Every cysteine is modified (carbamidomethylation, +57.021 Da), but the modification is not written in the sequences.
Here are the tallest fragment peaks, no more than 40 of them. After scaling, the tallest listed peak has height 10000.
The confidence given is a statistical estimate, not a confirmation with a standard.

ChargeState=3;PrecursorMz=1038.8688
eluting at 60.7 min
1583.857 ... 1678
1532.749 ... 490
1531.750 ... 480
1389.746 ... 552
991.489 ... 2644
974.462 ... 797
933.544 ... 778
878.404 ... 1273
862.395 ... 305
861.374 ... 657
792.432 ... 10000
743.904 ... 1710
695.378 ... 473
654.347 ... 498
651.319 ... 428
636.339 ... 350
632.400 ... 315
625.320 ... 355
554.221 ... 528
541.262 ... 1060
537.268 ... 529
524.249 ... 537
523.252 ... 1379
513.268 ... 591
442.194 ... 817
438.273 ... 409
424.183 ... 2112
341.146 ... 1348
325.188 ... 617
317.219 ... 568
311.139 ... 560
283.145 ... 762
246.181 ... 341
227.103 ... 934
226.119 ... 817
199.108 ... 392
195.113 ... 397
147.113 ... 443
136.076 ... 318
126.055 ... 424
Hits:
#1 YFENPQVIPENTVPPPEMVGMITTIAVK - 90%
Chemical formula: C142H224N32O42S2
Theoretical neutral mass: 3113.5817 Da
Share of listed intensity explained: 82%
Backbone bonds with an ion: 12 of 27
Organism: Homo sapiens
Annotated peaks:
792.432 → y15 2+
991.489 → b8
743.904 → y14 2+
1583.857 → y15
341.146 → int(ENP)
878.404 → b7
541.262 → int(PENTV)
227.103 → int(PE)
226.119 → int(PQ)
442.194 → int(PENT)
974.462 → b8-NH3
933.544 → y9
283.145 → a2
861.374 → b7-NH3
325.188 → int(PQV)
317.219 → y3
311.139 → b2
1389.746 → y13
554.221 → b4
1532.749 → b13 isotope
1531.750 → b13
695.378 → y13 2+
147.113 → y1
651.319 → int(PPPEMV)
438.273 → int(PQVI)
195.113 → int(PP)
199.108 → int(PE-CO)
246.181 → y2
136.076 → Imm-Y
632.400 → y6

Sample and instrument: Taxon: Homo sapiens. Digested with trypsin. The fragments were produced by HCD.